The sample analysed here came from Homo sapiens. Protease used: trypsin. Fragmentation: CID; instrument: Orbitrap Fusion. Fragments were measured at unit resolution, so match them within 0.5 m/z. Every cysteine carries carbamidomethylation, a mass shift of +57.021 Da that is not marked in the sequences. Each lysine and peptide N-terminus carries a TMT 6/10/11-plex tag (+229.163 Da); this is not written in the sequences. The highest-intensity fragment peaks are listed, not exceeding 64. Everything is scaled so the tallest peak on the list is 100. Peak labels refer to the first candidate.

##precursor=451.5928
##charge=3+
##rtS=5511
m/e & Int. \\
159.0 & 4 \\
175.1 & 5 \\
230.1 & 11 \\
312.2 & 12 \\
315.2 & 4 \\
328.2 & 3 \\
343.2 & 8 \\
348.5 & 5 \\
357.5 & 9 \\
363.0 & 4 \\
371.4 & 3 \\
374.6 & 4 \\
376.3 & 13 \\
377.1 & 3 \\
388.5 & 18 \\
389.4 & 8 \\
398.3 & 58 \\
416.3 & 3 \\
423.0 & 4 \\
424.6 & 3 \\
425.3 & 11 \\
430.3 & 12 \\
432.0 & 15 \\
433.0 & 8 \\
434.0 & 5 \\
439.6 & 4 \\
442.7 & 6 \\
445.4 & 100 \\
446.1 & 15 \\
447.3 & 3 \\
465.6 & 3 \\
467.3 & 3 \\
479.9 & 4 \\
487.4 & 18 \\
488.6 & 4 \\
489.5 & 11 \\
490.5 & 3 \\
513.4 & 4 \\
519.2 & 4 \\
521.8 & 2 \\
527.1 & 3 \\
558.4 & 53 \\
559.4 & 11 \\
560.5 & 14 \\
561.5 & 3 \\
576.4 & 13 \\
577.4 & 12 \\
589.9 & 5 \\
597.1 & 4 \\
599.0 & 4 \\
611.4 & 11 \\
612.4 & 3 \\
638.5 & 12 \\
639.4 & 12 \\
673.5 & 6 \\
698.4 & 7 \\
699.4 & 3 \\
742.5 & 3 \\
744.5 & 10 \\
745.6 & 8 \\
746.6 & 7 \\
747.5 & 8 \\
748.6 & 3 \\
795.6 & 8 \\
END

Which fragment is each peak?
y1	175.1
y2	312.2
y3	425.3
y4	611.4
y5	698.4
y6	795.6
b2	416.3
b3	487.4
b4	558.4
b5^2	328.2
b6	742.5
b9^2	589.9
y6^2 or b2-18	398.3
precursor-18^3	445.4
b3+i	488.6
b4+i	559.4
y4+i	612.4
y5+i	699.4

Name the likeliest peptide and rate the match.
1. SVAAPSWLHR (almost certain)

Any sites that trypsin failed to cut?
Missed sites: 0.

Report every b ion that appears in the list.
b2, b3, b4, b5, b6 and b9.

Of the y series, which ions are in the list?
y1, y2, y3, y4, y5 and y6.